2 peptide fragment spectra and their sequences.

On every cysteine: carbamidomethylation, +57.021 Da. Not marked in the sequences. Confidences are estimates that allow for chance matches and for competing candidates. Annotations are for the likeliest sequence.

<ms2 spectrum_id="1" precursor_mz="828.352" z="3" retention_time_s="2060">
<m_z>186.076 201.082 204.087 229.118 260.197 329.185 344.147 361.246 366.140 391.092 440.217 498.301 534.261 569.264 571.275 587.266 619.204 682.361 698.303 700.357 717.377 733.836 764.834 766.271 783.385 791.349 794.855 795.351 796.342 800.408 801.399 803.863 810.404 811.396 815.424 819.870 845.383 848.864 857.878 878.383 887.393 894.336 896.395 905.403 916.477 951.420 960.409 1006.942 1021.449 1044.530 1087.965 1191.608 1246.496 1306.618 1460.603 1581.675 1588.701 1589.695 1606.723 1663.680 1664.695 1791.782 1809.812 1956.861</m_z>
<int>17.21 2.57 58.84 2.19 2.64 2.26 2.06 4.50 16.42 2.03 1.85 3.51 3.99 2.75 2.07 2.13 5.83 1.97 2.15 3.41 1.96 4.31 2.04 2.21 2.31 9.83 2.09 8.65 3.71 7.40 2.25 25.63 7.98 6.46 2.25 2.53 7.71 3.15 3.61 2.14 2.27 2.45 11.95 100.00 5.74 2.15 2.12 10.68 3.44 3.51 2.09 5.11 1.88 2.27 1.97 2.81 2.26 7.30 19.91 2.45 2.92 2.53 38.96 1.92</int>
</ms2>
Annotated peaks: 260.197 y2, 361.246 y3, 498.301 y4, 229.118 b2, 344.147 b3, 619.204 b5, 766.271 b6, 894.336 b7, 1246.496 b10, 1460.603 b12, 186.076 ox HexNAc-H2O, 204.087 ox HexNAc, 366.140 ox HexHexNAc, 803.863 Y0^2+, 905.403 Y1^2+, 1006.942 Y2^2+, 1087.965 Y3^2+, 1606.723 Y0, 1809.812 Y1, 391.092 int DDC
Candidate: LDDCDFQTN(+876.32)HTLK
Confidence in the match: very likely, 90%
Mods: an N-glycan of composition HexNAc2Hex2Fuc1 on N9 | Share of listed intensity explained: 66% | Cleavages seen: 9 of 12 | Protein's organism: Homo sapiens

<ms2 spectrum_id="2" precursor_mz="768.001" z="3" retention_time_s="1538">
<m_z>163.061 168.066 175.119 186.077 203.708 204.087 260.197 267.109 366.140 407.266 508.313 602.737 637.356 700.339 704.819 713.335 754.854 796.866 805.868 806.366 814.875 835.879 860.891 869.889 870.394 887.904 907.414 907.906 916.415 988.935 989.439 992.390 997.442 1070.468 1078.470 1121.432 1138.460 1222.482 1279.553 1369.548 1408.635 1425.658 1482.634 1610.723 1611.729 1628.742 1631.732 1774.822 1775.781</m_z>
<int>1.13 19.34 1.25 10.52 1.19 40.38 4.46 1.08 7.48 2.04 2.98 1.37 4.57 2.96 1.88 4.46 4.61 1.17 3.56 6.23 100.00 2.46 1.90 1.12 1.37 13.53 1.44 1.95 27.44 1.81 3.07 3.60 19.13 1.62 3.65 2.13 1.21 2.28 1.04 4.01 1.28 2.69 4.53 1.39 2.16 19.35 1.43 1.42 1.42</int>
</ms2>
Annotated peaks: 260.197 y2, 407.266 y3, 508.313 y4, 637.356 y5, 1279.553 b11, 168.066 ox HexNAc-2H2O, 186.077 ox HexNAc-H2O, 204.087 ox HexNAc, 366.140 ox HexHexNAc, 713.335 Y0^2+, 814.875 Y1^2+, 887.904 Y1+Fuc^2+, 916.415 Y2^2+, 989.439 Y2+Fuc^2+, 997.442 Y3^2+, 1078.470 Y4^2+, 1425.658 Y0, 1628.742 Y1
Candidate: NDRN(+876.32)SSDETFLK
Confidence in the match: very likely, 90%
Mods: an N-glycan of composition HexNAc2Hex2Fuc1 on N4 | Share of listed intensity explained: 81% | Cleavages seen: 5 of 11 | Protein's organism: Homo sapiens

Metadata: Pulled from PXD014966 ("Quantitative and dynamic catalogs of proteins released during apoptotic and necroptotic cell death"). The sample derives from Homo sapiens. The study maps proteins released by human myeloid cells undergoing TNF-induced apoptosis or necroptosis using label-free proteomics in time-course experiments. These runs are total proteomes of cells treated with vehicle, a caspase inhibitor, or TNF plus a SMAC mimetic for 1 to 7 hours. Sample details: treatment: vehicle (DMSO); time: 7 h; method: label-free. Digestion: trypsin. Ions fragmented via HCD.